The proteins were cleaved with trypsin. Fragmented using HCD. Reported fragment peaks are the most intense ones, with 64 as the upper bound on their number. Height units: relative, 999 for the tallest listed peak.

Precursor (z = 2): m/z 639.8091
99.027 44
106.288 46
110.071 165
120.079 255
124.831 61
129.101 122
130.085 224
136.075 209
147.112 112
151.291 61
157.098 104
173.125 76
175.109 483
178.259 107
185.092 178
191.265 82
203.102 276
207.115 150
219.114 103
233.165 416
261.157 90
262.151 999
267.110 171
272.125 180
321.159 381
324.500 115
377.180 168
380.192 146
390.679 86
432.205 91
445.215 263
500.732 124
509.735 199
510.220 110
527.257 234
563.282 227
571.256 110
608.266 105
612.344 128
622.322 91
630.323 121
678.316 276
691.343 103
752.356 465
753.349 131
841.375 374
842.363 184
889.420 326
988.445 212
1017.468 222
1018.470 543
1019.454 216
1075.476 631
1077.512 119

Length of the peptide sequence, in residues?
Length: 10 residues.

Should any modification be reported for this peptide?
No modification to report.

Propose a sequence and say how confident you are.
{"FIEHIFDDSR": "firm"}

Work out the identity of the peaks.
- y2, 262.15
- y8, 1018.47
- y6, 752.36
- a2, 233.17
- y7, 889.42
- y7++, 445.22
- Imm-F, 120.08
- b4, 527.26
- b8, 1017.47
- y8++, 509.74
- y3, 377.18
- Imm-H, 110.07
- internal-IEH, 380.19
- y8-H2O++, 500.73
- b2, 261.16

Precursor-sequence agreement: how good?
Theoretical m/z 639.8093; mass error -0.3 ppm.

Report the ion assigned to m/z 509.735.
The ion observed at m/z 509.735 is y8++. It represents the last 8 residues (EHIFDDSR), charge 2+.

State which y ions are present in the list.
y2, y3, y6, y7 and y8.